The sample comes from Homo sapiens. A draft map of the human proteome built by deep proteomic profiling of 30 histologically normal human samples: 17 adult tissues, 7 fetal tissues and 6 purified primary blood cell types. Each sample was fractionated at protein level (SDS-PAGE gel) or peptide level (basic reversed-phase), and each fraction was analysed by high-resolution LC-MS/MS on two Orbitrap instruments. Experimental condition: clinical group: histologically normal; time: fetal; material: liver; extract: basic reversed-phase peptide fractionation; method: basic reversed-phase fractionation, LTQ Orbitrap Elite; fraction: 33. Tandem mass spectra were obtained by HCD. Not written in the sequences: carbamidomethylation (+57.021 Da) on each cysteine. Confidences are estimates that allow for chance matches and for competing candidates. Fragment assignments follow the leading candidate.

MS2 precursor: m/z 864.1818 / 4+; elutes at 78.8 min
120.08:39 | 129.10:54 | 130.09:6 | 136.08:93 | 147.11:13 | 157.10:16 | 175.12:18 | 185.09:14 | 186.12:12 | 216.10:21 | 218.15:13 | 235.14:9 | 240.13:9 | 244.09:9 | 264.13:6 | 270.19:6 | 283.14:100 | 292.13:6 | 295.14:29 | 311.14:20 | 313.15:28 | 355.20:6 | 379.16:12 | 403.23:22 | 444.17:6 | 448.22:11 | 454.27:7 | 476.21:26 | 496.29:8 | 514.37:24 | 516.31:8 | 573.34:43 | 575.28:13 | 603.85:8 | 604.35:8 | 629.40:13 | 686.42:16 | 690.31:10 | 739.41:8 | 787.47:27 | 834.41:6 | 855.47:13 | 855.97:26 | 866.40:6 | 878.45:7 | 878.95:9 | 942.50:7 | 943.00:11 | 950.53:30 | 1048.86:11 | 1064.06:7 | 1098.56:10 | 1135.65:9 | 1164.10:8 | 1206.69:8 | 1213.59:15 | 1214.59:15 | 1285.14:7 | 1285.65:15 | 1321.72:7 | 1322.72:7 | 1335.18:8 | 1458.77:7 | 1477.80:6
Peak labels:
  147.11 y1
  218.15 y2
  403.23 y4
  516.31 y5
  573.34 y6
  686.42 y7
  787.47 y8
  950.53 y9
  1135.65 y11
  1206.69 y12
  603.85 y12 2+
  1321.72 y13
  1477.80 y15
  739.41 y15 2+
  878.45 y17 2+
  942.50 y18 2+
  1285.14 y24 2+
  311.14 b2
  129.10 y1-H2O
  130.09 y1-NH3
  283.14 a2
  157.10 GV internal
  185.09 PS internal
  186.12 GK internal
  216.10 SQ internal
  244.09 DQ internal
  264.13 QY-CO internal
  292.13 QY internal
  295.14 PSQ-H2O internal
  313.15 PSQ internal
  379.16 SQY internal
  444.17 DQAE internal
  476.21 PSQY internal
  575.28 PSQYV internal
  690.31 PSQYVD internal
  120.08 imm(F)
  136.08 imm(Y)
  604.35 y12 2+ isotope
  878.95 y17 2+ isotope
  943.00 y18 2+ isotope
  1285.65 y24 2+ isotope
  1322.72 y13 isotope
First choice: YFPSQYVDQAELEKYDGVDAGKYTIGLGQAK (99%)
Modifications: none
Monoisotopic mass: 3452.6776 Da
Mass error: +5.9 ppm
Cleavages seen: 16 of 30